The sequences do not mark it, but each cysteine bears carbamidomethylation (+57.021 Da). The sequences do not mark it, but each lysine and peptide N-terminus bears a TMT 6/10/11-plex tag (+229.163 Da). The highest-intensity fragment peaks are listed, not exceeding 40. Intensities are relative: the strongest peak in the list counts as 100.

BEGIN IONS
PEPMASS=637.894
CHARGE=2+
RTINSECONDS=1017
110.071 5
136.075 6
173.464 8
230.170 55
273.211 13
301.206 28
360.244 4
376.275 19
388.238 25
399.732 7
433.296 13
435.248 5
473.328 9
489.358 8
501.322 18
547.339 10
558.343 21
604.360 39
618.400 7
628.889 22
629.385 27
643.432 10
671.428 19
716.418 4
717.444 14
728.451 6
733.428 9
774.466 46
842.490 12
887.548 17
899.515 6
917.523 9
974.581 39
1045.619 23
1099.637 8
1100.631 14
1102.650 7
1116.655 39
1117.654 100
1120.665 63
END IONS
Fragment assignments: intact tag 230.170 | a1 273.211 | b1 301.206 | a2 360.244 | y1 376.275 | b2 388.238 | y2 433.296 | a3 473.328 | b3 501.322 | y3 547.339 | b4 558.343 | y4 604.360 | p-H2O²⁺ 628.889 | p-NH3²⁺ 629.385 | a5 643.432 | b5 671.428 | y5 717.444 | b6 728.451 | y6 774.466 | b7 842.490 | y7 887.548 | b8 899.515 | y8 974.581
ID: ASLGLGNGK (99%)
Elemental formula: C50[13C]8H101N13[15N]2O16
Calculated mass: 1273.7760 Da
Cleavages seen: 8 of 8
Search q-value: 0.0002
Taxon: Chaetomium thermophilum
Observed mass: 1273.773 Da

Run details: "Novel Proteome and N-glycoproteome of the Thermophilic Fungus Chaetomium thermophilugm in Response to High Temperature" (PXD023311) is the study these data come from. organism=Thermochaetoides thermophila. Recorded for this sample: strain: CGMCC 3.17990; material: mycelium; medium: CCM medium; time: 3 days growth; temperature: 30, 50 and 55 °C mixed in one TMT set; fraction: 3. The digestion used trypsin. Acquisition details: instrument Q Exactive Plus, fragmentation HCD.